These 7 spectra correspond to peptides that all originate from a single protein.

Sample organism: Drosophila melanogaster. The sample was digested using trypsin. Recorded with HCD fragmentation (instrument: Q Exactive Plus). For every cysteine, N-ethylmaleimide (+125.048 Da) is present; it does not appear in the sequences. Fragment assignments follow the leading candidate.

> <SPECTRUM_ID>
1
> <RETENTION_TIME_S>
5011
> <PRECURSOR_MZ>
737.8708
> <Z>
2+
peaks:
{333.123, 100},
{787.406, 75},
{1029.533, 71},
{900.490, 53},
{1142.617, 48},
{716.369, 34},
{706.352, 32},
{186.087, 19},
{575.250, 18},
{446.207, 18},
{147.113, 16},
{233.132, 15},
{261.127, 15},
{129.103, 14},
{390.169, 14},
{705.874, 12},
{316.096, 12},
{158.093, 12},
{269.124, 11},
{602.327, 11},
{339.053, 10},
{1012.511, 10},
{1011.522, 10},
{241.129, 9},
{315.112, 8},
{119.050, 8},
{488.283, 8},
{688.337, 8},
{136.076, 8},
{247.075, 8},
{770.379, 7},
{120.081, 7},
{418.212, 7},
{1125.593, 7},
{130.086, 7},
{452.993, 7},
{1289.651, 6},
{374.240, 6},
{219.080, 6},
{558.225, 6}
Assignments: 147.113 -> y1, 374.240 -> y3, 488.283 -> y4, 602.327 -> y5, 716.369 -> y6, 787.406 -> y7, 900.490 -> y8, 1029.533 -> y9, 1142.617 -> y10, 1289.651 -> y11, 186.087 -> b2, 333.123 -> b3, 446.207 -> b4, 575.250 -> b5, 688.337 -> b6, 129.103 -> y1-H2O, 130.086 -> y1-NH3, 770.379 -> y7-NH3, 1011.522 -> y9-H2O, 1012.511 -> y9-NH3, 1125.593 -> y10-NH3, 269.124 -> b3-CH4SO, 315.112 -> b3-H2O, 316.096 -> b3-NH3, 558.225 -> b5-NH3, 158.093 -> a2, 418.212 -> a4, 705.874 -> p-CH4SO++, 219.080 -> int(AM(+15.99)), 233.132 -> int(M(+15.99)I-CO), 261.127 -> int(M(+15.99)I), 390.169 -> int(M(+15.99)IE)
ID: NAM(+15.99)IEIANNNNIK, near certain, 99%

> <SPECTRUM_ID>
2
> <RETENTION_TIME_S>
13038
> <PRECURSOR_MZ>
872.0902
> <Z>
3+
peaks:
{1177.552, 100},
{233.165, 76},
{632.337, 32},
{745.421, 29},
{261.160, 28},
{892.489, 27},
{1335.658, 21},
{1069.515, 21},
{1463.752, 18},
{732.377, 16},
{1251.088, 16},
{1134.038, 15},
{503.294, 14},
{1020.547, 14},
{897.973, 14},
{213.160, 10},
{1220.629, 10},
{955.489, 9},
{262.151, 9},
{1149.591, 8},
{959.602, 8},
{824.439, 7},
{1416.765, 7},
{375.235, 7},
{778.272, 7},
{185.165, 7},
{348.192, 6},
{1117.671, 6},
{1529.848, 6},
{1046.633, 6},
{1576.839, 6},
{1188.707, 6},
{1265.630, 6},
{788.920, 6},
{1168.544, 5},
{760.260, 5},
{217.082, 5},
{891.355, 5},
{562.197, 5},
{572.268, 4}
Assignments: 262.151 -> y2, 375.235 -> y3, 503.294 -> y4, 632.337 -> y5, 745.421 -> y6, 892.489 -> y7, 1020.547 -> y8, 1149.591 -> y9, 1220.629 -> y10, 1335.658 -> y11, 1463.752 -> y12, 732.377 -> y12++, 1576.839 -> y13, 788.920 -> y13++, 824.439 -> y14++, 897.973 -> y15++, 955.489 -> y16++, 1069.515 -> y17++, 1134.038 -> y18++, 1177.552 -> y19++, 1251.088 -> y20++, 261.160 -> b2, 348.192 -> b3, 1168.544 -> b19-NH3++, 233.165 -> a2, 217.082 -> int(SE), 562.197 -> int(CDFA)
ID: LFSECDFAIKDAEQFIEQLSR, near certain, 99%

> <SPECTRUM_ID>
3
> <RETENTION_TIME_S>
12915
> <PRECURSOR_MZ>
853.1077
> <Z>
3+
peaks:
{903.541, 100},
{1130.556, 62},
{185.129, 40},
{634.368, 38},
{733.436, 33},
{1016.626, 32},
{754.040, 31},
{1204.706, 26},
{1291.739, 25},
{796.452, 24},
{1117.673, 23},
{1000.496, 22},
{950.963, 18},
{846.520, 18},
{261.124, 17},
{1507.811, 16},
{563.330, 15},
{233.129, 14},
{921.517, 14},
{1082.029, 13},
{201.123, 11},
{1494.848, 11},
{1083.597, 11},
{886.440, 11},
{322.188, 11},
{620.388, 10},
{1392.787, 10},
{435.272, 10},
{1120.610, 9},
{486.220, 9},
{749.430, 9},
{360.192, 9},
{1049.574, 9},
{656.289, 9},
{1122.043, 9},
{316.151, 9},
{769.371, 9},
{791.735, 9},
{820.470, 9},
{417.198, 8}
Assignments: 620.388 -> y5, 749.430 -> y6, 820.470 -> y7, 921.517 -> y8, 1049.574 -> y9, 1120.610 -> y10, 886.440 -> y15++, 950.963 -> y16++, 1000.496 -> y17++, 1082.029 -> y18++, 1130.556 -> y19++, 754.040 -> y19+++, 791.735 -> y20+++, 185.129 -> b2, 1122.043 -> y19-NH3++, 360.192 -> int(PYV)
ID: AILPYVENFENFAQTAEGIFRK, near certain, 99%

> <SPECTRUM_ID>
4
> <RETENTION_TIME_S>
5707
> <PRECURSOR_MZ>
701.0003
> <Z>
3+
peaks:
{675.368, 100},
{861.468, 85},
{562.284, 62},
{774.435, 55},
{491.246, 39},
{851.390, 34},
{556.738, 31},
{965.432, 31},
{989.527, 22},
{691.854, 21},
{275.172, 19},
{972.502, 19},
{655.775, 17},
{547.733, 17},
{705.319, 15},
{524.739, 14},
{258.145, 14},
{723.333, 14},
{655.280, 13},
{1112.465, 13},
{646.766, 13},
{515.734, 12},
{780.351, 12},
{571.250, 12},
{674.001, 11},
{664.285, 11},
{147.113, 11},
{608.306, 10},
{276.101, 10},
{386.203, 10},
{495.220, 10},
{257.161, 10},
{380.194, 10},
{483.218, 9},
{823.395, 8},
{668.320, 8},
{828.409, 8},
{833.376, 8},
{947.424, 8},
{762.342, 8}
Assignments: 147.113 -> y1, 275.172 -> y2, 491.246 -> y4, 562.284 -> y5, 675.368 -> y6, 774.435 -> y7, 861.468 -> y8, 989.527 -> y9, 380.194 -> b3, 495.220 -> b4, 608.306 -> b5, 723.333 -> b6, 780.351 -> b7, 851.390 -> b8, 965.432 -> b9, 483.218 -> b9++, 1112.465 -> b10, 556.738 -> b10++, 664.285 -> b12++, 257.161 -> y2-H2O, 258.145 -> y2-NH3, 386.203 -> y3-H2O, 972.502 -> y9-NH3, 705.319 -> b6-H2O, 762.342 -> b7-H2O, 833.376 -> b8-H2O, 947.424 -> b9-H2O, 547.733 -> b10-H2O++, 655.280 -> b12-H2O++, 655.775 -> b12-NH3++, 823.395 -> a8, 276.101 -> int(M(+15.99)Q)
ID: ELHDLDGANM(+15.99)QSVLASEQK, near certain, 99%

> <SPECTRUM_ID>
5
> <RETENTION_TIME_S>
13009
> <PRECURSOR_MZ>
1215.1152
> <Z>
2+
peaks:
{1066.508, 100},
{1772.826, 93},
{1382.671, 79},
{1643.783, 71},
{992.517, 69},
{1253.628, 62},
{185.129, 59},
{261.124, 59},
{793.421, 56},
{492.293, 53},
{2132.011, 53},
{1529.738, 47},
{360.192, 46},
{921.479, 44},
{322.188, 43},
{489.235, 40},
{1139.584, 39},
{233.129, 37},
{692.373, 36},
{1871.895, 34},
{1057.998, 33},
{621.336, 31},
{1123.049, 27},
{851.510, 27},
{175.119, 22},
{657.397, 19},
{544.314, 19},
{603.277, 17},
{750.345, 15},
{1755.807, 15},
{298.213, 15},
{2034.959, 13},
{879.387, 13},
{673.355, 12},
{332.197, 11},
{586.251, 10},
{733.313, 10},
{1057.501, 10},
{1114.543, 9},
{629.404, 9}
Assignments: 175.119 -> y1, 322.188 -> y2, 492.293 -> y4, 621.336 -> y5, 692.373 -> y6, 793.421 -> y7, 921.479 -> y8, 992.517 -> y9, 1139.584 -> y10, 1253.628 -> y11, 1382.671 -> y12, 1529.738 -> y13, 1643.783 -> y14, 1772.826 -> y15, 1871.895 -> y16, 2034.959 -> y17, 2132.011 -> y18, 1066.508 -> y18++, 1123.049 -> y19++, 185.129 -> b2, 298.213 -> b3, 657.397 -> b6, 1755.807 -> y15-NH3, 1057.501 -> y18-H2O++, 1057.998 -> y18-NH3++, 1114.543 -> y19-NH3++, 629.404 -> a6, 233.129 -> int(PY-CO), 261.124 -> int(PY), 360.192 -> int(PYV), 489.235 -> int(PYVE), 603.277 -> int(PYVEN), 750.345 -> int(PYVENF)
ID: AILPYVENFENFAQTAEGIFR, near certain, 99%

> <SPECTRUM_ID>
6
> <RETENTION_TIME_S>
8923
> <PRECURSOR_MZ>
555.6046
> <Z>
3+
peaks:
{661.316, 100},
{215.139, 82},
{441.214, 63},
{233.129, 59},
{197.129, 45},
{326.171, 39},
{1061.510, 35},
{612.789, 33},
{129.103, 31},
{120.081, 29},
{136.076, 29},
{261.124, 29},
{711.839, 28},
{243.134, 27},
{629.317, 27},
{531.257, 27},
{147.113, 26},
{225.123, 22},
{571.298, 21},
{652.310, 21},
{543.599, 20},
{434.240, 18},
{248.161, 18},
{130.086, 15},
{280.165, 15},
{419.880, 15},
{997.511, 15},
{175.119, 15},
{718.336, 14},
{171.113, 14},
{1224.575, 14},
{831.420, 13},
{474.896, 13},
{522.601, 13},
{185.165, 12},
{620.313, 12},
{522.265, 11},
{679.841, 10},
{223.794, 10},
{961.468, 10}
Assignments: 147.113 -> y1, 248.161 -> y2, 434.240 -> y3, 571.298 -> y4, 718.336 -> y5, 831.420 -> y6, 1061.510 -> y8, 531.257 -> y8++, 1224.575 -> y9, 612.789 -> y9++, 661.316 -> y10++, 441.214 -> y10+++, 711.839 -> y11++, 474.896 -> y11+++, 243.134 -> b2, 129.103 -> y1-H2O, 130.086 -> y1-NH3, 997.511 -> y8-CH4SO, 629.317 -> y10-CH4SO++, 652.310 -> y10-H2O++, 679.841 -> y11-CH4SO++, 225.123 -> b2-H2O, 326.171 -> b3-H2O, 215.139 -> a2, 233.129 -> int(PY-CO), 261.124 -> int(PY), 136.076 -> immonium Y
ID: ELTPYTELM(+15.99)HWTK, near certain, 99%

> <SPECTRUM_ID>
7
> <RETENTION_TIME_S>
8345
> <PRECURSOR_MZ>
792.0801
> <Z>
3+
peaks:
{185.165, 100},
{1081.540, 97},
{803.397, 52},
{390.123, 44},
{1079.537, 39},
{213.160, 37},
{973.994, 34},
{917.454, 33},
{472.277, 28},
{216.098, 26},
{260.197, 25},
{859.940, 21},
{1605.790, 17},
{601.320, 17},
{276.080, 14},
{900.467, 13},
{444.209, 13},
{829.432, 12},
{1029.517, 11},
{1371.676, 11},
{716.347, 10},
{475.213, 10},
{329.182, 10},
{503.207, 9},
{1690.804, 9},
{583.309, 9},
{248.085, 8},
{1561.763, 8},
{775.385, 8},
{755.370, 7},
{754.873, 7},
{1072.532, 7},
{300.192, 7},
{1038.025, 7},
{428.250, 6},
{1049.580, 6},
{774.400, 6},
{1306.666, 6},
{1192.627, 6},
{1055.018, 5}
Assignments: 260.197 -> y2, 472.277 -> y4, 601.320 -> y5, 716.347 -> y6, 829.432 -> y7, 900.467 -> y8, 1371.676 -> y12, 754.873 -> y13++, 1605.790 -> y14, 803.397 -> y14++, 859.940 -> y15++, 917.454 -> y16++, 973.994 -> y17++, 1038.025 -> y18++, 1081.540 -> y19++, 213.160 -> b2, 300.192 -> b3, 428.250 -> b4, 583.309 -> y5-H2O, 1029.517 -> y18-NH3++, 1072.532 -> y19-H2O++, 185.165 -> a2, 216.098 -> int(SQ), 329.182 -> int(ISQ), 444.209 -> int(SQLD), 755.370 -> y13++ M+1
ID: VISQLDLPHSQQQALDEPDLK, near certain, 99%

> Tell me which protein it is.
Exocyst complex component 1 (Sec3, Q9VVG4).

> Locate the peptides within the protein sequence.
LFSECDFAIKDAEQFIEQLSR (191-211), ELHDLDGANMQSVLASEQK (212-230), NAMIEIANNNNIK (273-285), VISQLDLPHSQQQALDEPDLK (293-313), ELTPYTELMHWTK (400-412), AILPYVENFENFAQTAEGIFR (665-685), AILPYVENFENFAQTAEGIFRK (665-686).

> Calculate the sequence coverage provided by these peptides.
12% of the protein: 109 of 889 residues.